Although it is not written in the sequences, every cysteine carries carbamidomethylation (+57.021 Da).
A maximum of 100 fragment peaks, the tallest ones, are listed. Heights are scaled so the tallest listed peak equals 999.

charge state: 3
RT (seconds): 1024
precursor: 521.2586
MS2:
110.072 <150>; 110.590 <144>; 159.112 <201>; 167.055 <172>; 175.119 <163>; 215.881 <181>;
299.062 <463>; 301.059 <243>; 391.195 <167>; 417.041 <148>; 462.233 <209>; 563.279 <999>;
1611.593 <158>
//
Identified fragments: immonium H at 110.072 | y1 at 175.119 | y3 at 391.195 | y4 at 462.233 | y5 at 563.279
Call: FLHAESGASVTASER
ID confidence: 90%
Modifications: none
Precursor error: +0.5 ppm
Share of listed intensity explained: 50%
Precursor neutral mass: 1560.754 Da

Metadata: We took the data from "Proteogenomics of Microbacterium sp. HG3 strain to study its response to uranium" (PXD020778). Sample source (organism): Microbacterium sp. Sample details: strain: HG3. Cleaved with trypsin. The mass spectrometer used for acquisition was Q Exactive HF.